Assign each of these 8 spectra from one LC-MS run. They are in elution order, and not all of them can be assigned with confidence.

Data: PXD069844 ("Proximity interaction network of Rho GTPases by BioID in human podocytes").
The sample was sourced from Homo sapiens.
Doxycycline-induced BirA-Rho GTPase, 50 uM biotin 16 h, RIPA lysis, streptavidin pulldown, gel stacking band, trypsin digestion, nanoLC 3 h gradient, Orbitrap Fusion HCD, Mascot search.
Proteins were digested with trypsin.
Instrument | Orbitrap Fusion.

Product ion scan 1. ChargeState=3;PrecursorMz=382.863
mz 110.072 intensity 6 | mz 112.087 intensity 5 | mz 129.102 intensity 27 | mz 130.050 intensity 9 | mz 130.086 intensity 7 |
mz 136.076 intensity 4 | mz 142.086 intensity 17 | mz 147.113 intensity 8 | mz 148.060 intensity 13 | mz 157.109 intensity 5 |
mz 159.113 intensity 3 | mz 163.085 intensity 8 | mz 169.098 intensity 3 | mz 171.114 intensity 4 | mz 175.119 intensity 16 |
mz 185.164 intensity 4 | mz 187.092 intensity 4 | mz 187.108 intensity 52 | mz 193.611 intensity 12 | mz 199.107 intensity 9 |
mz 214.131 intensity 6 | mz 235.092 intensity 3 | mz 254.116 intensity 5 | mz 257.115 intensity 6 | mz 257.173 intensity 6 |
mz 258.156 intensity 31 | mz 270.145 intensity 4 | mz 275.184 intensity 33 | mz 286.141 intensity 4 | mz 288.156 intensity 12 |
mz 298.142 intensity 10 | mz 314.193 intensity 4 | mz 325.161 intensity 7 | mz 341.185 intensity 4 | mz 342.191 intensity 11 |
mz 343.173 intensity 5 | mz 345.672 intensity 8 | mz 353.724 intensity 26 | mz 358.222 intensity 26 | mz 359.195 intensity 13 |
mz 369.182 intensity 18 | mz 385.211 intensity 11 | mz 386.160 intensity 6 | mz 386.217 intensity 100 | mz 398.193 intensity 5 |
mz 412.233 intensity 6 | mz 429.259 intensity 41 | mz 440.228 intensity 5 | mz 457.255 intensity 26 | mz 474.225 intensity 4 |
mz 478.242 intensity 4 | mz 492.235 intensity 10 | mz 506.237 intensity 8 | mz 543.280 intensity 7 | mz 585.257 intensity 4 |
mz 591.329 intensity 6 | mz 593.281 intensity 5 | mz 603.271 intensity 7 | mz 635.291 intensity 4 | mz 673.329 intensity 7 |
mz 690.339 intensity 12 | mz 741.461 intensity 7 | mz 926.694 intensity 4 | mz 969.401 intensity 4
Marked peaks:
- 148.060: y(1)
- 235.092: y(2)
- 492.235: y(4)
- 593.281: y(5)
- 690.339: y(6)
- 345.672: y(6)++
- 258.156: b(2)
- 386.217: b(3)
- 193.611: b(3)++
- 457.255: b(4)
- 130.050: y(1)-H2O
- 474.225: y(4)-H2O
- 369.182: b(3)-NH3
- 440.228: b(4)-NH3
- 412.233: b(7)-H2O++
- 358.222: a(3)
- 429.259: a(4)
- 270.145: internal-APT
- 341.185: internal-TK[Carboxymethyl]A-H2O
- 359.195: internal-TK[Carboxymethyl]A
- 385.211: internal-PTK[Carboxymethyl]
- 543.280: internal-PTK[Carboxymethyl]AS
- 112.087: imm. R-NH3
Peptide: RTQAPTK[Carboxymethyl]ASE
Conf.: leaning

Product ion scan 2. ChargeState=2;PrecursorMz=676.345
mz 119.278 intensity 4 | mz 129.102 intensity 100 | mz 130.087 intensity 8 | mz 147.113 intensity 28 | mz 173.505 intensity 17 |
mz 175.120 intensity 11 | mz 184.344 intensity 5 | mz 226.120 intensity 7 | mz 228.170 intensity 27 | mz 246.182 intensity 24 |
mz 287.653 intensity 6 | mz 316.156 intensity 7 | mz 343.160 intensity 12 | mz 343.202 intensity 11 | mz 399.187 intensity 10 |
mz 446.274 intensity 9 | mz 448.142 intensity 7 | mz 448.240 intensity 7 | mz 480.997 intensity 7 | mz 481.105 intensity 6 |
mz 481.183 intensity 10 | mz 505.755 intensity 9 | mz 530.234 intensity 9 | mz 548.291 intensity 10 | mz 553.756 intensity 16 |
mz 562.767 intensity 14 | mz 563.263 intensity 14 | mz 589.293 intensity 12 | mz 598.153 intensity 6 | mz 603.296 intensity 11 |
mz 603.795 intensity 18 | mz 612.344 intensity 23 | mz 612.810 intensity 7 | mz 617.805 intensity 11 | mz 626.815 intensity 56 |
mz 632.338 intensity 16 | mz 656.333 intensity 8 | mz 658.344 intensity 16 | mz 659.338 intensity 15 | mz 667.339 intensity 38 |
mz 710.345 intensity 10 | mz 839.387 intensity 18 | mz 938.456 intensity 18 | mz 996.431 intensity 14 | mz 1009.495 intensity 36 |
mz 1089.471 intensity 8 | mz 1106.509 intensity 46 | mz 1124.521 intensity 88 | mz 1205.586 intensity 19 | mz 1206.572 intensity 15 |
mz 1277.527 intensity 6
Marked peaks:
- 147.113: y(1)
- 246.182: y(2)
- 710.345: y(6)
- 839.387: y(7)
- 938.456: y(8)
- 1009.495: y(9)
- 1124.521: y(10)
- 562.767: y(10)++
- 626.815: y(11)++
- 228.170: b(2)
- 343.202: b(3)
- 1106.509: b(10)
- 553.756: b(10)++
- 1205.586: b(11)
- 603.296: b(11)++
- 129.102: y(1)-H2O
- 130.087: y(1)-NH3
- 617.805: y(11)-H2O++
- 1089.471: b(10)-NH3
- 667.339: precursor-H2O++
Peptide: VKDAVEQQGEVK, carrying a sodium ion in place of a proton (+21.982 Da) at an undetermined site
Conf.: fairly confident

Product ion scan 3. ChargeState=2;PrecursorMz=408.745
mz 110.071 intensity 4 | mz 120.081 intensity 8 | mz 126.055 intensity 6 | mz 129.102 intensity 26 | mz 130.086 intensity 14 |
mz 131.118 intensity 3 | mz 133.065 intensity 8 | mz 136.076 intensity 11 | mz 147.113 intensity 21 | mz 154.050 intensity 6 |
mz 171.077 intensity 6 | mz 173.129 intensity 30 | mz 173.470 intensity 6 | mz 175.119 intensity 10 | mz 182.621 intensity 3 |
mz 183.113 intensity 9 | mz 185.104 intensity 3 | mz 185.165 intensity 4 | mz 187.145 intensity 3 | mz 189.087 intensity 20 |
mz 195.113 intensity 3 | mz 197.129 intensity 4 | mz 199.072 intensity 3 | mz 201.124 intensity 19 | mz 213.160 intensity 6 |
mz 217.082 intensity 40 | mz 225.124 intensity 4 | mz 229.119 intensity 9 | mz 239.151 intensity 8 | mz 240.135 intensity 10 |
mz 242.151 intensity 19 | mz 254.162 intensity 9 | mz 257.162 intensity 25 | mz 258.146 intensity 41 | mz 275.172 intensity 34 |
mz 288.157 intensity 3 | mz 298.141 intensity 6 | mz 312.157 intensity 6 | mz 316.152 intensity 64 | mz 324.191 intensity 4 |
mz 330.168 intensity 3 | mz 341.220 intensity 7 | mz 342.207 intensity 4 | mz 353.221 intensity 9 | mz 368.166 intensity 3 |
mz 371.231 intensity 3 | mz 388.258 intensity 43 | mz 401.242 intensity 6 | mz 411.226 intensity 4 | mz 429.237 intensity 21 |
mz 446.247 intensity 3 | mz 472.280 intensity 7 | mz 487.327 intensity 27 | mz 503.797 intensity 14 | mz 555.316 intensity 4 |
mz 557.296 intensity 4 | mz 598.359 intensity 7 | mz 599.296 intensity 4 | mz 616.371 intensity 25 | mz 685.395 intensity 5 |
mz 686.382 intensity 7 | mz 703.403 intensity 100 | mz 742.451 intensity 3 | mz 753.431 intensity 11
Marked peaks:
- 147.113: y(1)
- 275.172: y(2)
- 388.258: y(3)
- 487.327: y(4)
- 616.371: y(5)
- 703.403: y(6)
- 201.124: b(2)
- 330.168: b(3)
- 429.237: b(4)
- 129.102: y(1)-H2O
- 130.086: y(1)-NH3
- 257.162: y(2)-H2O
- 258.146: y(2)-NH3
- 371.231: y(3)-NH3
- 598.359: y(5)-H2O
- 685.395: y(6)-H2O
- 686.382: y(6)-NH3
- 183.113: b(2)-H2O
- 312.157: b(3)-H2O
- 411.226: b(4)-H2O
- 173.129: a(2)
- 401.242: a(4)
- 185.165: internal-VL-CO
- 189.087: internal-SE-CO
- 199.072: internal-SE-H2O
- 213.160: internal-VL
- 217.082: internal-SE
- 229.119: internal-EV
- 242.151: internal-LQ
- 298.141: internal-SEV-H2O
- 316.152: internal-SEV
- 324.191: internal-EVL-H2O
- 341.220: internal-VLQ
- 342.207: internal-EVL
Peptide: ISEVLQK
Conf.: fairly confident

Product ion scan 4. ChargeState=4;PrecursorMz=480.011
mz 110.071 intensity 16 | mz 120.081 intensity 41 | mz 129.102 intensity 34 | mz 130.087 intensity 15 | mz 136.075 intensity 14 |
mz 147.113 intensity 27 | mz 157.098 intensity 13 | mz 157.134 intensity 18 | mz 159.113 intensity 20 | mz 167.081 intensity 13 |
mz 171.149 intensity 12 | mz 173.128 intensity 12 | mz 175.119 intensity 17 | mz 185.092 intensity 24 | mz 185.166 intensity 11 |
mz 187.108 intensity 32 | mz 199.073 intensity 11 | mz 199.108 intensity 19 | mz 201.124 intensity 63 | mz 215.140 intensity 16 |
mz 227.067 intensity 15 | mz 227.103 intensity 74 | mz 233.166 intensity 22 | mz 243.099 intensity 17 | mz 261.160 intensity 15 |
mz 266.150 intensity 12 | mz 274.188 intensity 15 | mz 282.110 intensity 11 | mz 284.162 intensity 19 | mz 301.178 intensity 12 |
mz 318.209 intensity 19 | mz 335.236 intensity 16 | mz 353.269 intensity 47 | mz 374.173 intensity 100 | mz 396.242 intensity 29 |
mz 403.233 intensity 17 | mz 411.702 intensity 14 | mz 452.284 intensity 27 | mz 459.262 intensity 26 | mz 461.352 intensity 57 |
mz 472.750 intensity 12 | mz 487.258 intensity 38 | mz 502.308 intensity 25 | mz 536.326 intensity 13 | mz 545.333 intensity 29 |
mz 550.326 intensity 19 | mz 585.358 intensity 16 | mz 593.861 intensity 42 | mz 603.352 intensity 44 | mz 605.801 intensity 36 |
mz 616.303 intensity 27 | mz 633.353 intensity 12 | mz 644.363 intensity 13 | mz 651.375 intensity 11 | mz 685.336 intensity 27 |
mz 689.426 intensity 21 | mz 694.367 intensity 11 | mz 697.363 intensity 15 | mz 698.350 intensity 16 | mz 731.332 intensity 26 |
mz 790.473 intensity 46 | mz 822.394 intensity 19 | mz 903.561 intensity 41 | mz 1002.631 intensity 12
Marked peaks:
- 147.113: y(1)
- 689.426: y(5)
- 790.473: y(6)
- 903.561: y(7)
- 452.284: y(7)++
- 1002.631: y(8)
- 545.333: y(9)++
- 593.861: y(10)++
- 396.242: y(10)+++
- 651.375: y(11)++
- 227.103: b(2)
- 374.173: b(3)
- 487.258: b(4)
- 616.303: b(5)
- 731.332: b(6)
- 129.102: y(1)-H2O
- 130.087: y(1)-NH3
- 536.326: y(9)-H2O++
- 199.108: a(2)
- 459.262: a(4)
- 157.098: internal-PS-CO
- 159.113: internal-SV-CO
- 167.081: internal-PS-H2O
- 185.092: internal-PS
- 187.108: internal-SV
- 215.140: internal-LT
- 233.166: internal-FL-CO
- 261.160: internal-FL
- 266.150: internal-PSV-H2O
- 284.162: internal-PSV
- 120.081: imm. F
Peptide: PEFLEDPSVLTK[Carboxymethyl]DKLK
Conf.: doubtful
Other candidates: PEFLEDPSVLTKDK[Carboxymethyl]LK (doubtful)
Positional isomers that this scan does not fully resolve.

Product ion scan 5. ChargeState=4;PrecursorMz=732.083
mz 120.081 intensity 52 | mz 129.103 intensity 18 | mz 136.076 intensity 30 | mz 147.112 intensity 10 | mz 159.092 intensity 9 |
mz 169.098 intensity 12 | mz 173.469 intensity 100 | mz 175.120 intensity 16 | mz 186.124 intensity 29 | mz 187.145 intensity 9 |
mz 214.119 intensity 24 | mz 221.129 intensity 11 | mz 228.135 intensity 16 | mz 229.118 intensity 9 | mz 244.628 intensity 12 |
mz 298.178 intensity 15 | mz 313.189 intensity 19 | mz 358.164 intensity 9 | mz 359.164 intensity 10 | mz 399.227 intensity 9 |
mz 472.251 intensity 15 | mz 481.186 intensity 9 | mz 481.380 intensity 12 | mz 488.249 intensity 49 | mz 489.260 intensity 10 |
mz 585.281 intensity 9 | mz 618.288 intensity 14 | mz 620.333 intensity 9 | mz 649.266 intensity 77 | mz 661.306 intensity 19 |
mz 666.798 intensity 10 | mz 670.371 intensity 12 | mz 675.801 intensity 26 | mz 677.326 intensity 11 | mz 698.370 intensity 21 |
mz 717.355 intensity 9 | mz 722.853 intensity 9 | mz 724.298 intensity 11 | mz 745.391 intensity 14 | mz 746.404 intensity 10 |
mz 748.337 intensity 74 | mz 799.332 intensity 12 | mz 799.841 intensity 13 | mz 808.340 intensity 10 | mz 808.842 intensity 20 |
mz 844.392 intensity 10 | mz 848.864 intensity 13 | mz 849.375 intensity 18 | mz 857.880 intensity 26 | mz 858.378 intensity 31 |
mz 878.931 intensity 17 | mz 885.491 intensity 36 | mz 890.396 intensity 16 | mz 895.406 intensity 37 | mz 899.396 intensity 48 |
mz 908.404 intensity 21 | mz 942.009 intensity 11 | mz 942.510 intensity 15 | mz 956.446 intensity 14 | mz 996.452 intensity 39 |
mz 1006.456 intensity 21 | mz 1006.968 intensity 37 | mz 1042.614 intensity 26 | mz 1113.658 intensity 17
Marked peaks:
- 175.120: y(1)
- 488.249: y(4)
- 244.628: y(4)++
- 649.266: y(5)
- 748.337: y(6)
- 895.406: y(7)
- 996.452: y(8)
- 724.298: b(13)++
- 808.340: b(15)++
- 857.880: b(16)++
- 908.404: b(17)++
- 799.332: b(15)-H2O++
- 799.841: b(15)-NH3++
- 848.864: b(16)-H2O++
- 849.375: b(16)-NH3++
- 899.396: b(17)-H2O++
- 1006.456: b(19)-H2O++
- 1006.968: b(19)-NH3++
- 169.098: internal-PA
- 186.124: internal-GK
- 229.118: internal-LD
- 120.081: imm. F
- 808.842: b(15)++ isotope
- 858.378: b(16)++ isotope
Peptide: EEAGKLDFC[Carboxymethyl]DGHSPAVTITFVC[Carboxymethyl]PSER at M+1
Conf.: fairly confident

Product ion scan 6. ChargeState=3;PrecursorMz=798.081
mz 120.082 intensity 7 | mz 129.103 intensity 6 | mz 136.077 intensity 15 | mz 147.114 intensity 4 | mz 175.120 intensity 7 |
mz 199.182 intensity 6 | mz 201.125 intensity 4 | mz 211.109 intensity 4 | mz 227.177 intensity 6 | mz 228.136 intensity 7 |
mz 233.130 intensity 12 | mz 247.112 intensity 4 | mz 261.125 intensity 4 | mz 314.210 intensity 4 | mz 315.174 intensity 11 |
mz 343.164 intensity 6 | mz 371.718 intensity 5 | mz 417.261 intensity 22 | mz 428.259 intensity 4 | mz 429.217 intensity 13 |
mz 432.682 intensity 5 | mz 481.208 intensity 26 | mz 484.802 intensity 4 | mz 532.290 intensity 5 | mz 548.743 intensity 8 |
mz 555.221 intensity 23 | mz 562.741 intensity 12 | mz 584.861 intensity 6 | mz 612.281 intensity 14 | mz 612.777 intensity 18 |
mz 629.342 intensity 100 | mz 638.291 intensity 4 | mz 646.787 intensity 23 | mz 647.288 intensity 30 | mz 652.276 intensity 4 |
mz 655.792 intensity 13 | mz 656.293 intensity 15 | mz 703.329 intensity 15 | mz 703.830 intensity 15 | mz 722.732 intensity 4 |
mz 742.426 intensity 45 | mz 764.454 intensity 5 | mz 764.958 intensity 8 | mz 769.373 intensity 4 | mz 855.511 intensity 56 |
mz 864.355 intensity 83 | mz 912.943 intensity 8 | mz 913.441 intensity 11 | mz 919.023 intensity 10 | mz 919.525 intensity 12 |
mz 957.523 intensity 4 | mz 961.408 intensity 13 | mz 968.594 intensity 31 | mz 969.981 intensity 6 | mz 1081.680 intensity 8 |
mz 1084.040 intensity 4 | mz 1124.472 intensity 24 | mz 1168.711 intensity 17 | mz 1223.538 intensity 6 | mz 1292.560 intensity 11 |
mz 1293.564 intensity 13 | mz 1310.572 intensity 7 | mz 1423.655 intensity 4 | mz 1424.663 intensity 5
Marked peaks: nothing assigned
Peptide: none found

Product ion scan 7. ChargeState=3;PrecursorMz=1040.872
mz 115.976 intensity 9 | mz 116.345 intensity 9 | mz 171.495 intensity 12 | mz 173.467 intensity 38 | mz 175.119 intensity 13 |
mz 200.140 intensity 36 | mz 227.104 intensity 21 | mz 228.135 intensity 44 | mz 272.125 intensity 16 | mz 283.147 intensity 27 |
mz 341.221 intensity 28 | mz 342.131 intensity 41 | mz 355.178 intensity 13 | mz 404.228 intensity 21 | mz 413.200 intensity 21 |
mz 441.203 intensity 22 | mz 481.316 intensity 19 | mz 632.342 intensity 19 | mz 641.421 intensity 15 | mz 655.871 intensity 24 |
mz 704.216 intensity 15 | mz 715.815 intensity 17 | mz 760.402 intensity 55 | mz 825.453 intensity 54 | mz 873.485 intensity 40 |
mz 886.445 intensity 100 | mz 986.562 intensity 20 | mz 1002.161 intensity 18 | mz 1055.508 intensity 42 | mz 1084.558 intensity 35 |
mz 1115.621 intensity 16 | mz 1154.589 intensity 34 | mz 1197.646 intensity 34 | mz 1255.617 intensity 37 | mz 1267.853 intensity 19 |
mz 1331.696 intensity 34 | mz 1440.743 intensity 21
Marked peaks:
- 825.453: y(7)
- 1055.508: y(9)
- 1154.589: y(10)
- 1255.617: y(11)
- 228.135: b(2)
- 341.221: b(3)
- 1084.558: b(9)
- 1197.646: b(10)
- 655.871: b(11)++
- 404.228: y(7)-H2O++
- 200.140: a(2)
- 272.125: internal-VGD
Peptide: NIILEEGK[Carboxymethyl]EILVGDVGQTVDDPYATFVK
Conf.: doubtful

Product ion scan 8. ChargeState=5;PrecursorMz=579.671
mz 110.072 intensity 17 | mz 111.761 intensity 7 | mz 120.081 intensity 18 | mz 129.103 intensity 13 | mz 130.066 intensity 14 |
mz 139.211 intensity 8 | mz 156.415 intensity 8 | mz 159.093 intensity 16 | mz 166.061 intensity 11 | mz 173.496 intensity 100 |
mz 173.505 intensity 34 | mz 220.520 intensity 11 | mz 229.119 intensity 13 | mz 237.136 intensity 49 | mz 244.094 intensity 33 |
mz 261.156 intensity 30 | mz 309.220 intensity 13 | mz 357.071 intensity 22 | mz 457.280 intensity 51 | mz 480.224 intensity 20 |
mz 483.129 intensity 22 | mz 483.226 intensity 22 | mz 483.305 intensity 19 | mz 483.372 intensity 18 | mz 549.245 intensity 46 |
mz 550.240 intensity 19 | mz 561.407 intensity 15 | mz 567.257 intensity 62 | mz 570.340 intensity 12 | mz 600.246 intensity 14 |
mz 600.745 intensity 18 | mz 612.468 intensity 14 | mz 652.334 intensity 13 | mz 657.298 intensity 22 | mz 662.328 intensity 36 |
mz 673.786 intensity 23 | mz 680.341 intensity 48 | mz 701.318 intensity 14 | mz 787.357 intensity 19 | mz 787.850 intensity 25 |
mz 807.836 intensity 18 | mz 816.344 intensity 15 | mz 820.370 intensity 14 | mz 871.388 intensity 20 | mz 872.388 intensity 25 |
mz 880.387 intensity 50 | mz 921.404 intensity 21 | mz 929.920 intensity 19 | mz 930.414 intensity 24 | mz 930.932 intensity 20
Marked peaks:
- 261.156: y(2)
- 457.280: y(4)
- 600.246: y(11)++
- 673.786: y(12)++
- 787.357: y(14)++
- 880.387: y(15)++
- 929.920: y(16)++
- 237.136: b(2)
- 480.224: b(4)
- 567.257: b(5)
- 680.341: b(6)
- 129.103: y(1)-H2O
- 871.388: y(15)-H2O++
- 921.404: y(16)-NH3++
- 549.245: b(5)-H2O
- 550.240: b(5)-NH3
- 662.328: b(6)-H2O
- 652.334: b(11)-H2O++
- 229.119: internal-LD
- 244.094: internal-NE
- 110.072: imm. H
- 120.081: imm. F
- 159.093: imm. W
- 600.745: y(11)++ isotope
- 930.414: y(16)++ isotope
Peptide: VHNESILDQVWNIFSEASNSEPVNK, carrying a calcium ion in place of two protons (+37.947 Da) at an undetermined site
Conf.: tentative